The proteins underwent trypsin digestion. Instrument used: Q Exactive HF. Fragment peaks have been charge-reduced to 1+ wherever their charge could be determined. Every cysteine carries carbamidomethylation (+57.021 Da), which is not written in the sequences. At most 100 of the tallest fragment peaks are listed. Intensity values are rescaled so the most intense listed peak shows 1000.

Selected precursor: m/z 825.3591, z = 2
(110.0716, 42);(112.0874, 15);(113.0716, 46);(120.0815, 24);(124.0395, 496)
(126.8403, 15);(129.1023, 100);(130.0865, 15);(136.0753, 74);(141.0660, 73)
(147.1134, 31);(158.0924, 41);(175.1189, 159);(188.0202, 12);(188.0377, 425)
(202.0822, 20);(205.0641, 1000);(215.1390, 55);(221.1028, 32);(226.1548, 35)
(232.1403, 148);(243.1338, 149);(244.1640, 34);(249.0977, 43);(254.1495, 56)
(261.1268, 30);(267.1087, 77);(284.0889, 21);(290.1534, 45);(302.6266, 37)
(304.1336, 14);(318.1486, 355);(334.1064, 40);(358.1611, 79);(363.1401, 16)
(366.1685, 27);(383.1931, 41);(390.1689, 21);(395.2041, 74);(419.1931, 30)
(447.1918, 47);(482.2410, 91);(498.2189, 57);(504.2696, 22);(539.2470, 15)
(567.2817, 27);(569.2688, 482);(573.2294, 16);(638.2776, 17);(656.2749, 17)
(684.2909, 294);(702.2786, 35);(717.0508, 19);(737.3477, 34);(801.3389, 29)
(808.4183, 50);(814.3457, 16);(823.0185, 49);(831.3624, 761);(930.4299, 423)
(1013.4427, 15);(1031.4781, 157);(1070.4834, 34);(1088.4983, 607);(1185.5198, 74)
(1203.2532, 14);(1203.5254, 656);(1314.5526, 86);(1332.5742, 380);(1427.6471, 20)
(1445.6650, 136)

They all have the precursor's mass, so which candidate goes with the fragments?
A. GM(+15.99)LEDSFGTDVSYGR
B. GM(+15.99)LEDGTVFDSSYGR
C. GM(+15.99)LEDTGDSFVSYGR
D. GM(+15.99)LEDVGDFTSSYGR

It's B: GM(+15.99)LEDGTVFDSSYGR. b and y ions matched: 11 for A, 16 for B, 12 for C and 12 for D.

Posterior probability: 99%
Peak annotations:
112.09  R-NH3 immonium
120.08  F immonium
136.08  Y immonium
141.07  b2-CH4SO
158.09  y1-NH3
175.12  y1
205.06  b2
215.14  int LE-CO
232.14  y2
243.13  int LE
254.15  b3-CH4SO
261.13  int M(+15.99)L
290.15  a3
318.15  b3
358.16  int LED
383.19  b4-CH4SO
390.17  int M(+15.99)LE
395.20  y3
419.19  a4
447.19  b4
482.24  y4
498.22  b5-CH4SO
569.27  y5
684.29  y6
702.28  b7-H2O
801.34  b8-H2O
831.36  y7
930.43  y8
1031.48  y9
1070.48  y10-H2O
1088.50  y10
1185.52  y11-H2O
1203.53  y11
1314.55  y12-H2O
1332.57  y12
1427.65  y13-H2O
1445.67  y13